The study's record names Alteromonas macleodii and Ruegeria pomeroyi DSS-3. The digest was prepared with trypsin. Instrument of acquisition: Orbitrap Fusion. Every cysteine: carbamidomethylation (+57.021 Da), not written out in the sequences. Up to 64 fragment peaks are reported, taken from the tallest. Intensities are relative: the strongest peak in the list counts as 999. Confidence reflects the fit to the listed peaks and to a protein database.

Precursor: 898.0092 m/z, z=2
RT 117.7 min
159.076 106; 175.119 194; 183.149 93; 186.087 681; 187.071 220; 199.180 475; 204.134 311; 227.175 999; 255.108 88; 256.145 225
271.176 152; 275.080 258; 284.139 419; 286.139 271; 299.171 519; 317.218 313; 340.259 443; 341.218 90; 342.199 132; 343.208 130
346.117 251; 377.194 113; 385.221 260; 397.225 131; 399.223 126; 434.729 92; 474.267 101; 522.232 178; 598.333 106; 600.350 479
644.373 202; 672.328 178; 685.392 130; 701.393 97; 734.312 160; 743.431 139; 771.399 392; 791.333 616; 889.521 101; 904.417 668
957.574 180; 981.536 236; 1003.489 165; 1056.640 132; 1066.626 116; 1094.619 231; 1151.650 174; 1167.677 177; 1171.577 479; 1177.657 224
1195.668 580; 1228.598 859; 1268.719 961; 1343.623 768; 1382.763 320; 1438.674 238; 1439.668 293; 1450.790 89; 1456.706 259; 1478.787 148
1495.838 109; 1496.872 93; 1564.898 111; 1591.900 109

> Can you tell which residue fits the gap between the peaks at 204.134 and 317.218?
The gap equals 113.084 and corresponds to leucine or isoleucine (L/I), which has a residue mass of 113.084.

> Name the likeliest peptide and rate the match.
RIDGTEVPLLTPWIGK
Assignment confidence: almost certain

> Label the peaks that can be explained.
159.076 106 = ?; 175.119 194 = ?; 183.149 93 = ?; 186.087 681 = ?; 187.071 220 = ?; 199.180 475 = ?; 204.134 311 = y2; 227.175 999 = ?; 255.108 88 = ?; 256.145 225 = ?
271.176 152 = ?; 275.080 258 = ?; 284.139 419 = ?; 286.139 271 = int IDG; 299.171 519 = ?; 317.218 313 = y3; 340.259 443 = ?; 341.218 90 = ?; 342.199 132 = ?; 343.208 130 = ?
346.117 251 = ?; 377.194 113 = ?; 385.221 260 = b3; 397.225 131 = int PWI; 399.223 126 = ?; 434.729 92 = b8^2; 474.267 101 = ?; 522.232 178 = ?; 598.333 106 = b11^2; 600.350 479 = y5
644.373 202 = ?; 672.328 178 = b6; 685.392 130 = ?; 701.393 97 = y6; 734.312 160 = ?; 743.431 139 = ?; 771.399 392 = b7; 791.333 616 = ?; 889.521 101 = ?; 904.417 668 = ?
957.574 180 = ?; 981.536 236 = b9; 1003.489 165 = ?; 1056.640 132 = ?; 1066.626 116 = a10; 1094.619 231 = b10; 1151.650 174 = ?; 1167.677 177 = a11; 1171.577 479 = ?; 1177.657 224 = b11-18
1195.668 580 = b11; 1228.598 859 = ?; 1268.719 961 = ?; 1343.623 768 = ?; 1382.763 320 = ?; 1438.674 238 = ?; 1439.668 293 = ?; 1450.790 89 = ?; 1456.706 259 = ?; 1478.787 148 = b13
1495.838 109 = ?; 1496.872 93 = ?; 1564.898 111 = ?; 1591.900 109 = ?
Probable co-eluting peptide: ANILNPDVTLVGIGIER [z=2] - y1 = 175.12, b2 = 186.09, b3 = 299.17, y4 = 474.27, y6 = 644.37, y9 = 957.57, y10 = 1056.64, y12 = 1268.72, y13 = 1382.76, y14 = 1495.84